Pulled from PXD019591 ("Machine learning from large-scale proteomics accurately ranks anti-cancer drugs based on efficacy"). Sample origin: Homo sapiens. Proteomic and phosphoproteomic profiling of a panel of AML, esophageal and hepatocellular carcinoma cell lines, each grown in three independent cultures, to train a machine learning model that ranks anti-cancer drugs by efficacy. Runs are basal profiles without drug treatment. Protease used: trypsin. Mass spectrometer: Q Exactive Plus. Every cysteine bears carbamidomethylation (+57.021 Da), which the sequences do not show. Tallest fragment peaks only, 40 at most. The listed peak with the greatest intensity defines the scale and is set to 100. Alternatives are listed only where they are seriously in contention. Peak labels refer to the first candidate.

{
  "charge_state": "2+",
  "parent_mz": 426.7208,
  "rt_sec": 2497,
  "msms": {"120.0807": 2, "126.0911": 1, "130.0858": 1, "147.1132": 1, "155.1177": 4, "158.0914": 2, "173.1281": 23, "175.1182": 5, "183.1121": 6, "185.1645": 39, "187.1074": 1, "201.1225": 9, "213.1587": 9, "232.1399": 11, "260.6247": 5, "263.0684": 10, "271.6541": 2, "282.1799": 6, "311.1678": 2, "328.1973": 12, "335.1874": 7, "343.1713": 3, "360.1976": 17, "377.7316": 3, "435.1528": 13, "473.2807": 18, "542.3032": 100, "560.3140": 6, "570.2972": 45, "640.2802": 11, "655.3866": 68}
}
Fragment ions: 175.1182: y1+; 232.1399: y2+; 360.1976: y3+; 473.2807: y4+; 640.2802: y5+; 213.1587: b2+; 158.0914: y1-NH3+; 343.1713: y3-NH3+; 542.3032: y5-H3PO4+; 271.6541: y5-H3PO4++; 655.3866: y6-H3PO4+; 328.1973: y6-H3PO4++; 282.1799: b3-H3PO4+; 185.1645: a2+; 377.7316: p-H3PO4++
Call: VLS[Phospho]LQGR
Confidence in the match: fairly confident
Runners-up: VIS[Phospho]IANR (doubtful)
Mods: phosphorylation on S3
Formula: C33H62N11O13P
Monoisotopic mass: 851.4266 Da
Matched intensity: 69%
Bonds covered: 5 of 6
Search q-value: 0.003
From protein: Ubiquitin carboxyl-terminal hydrolase MINDY-1 (MINDY1, Q8N5J2)
Residues: 439-445
Taxon: Homo sapiens
Measured neutral mass: 851.427 Da
Residues the ladder does not order: V1-L2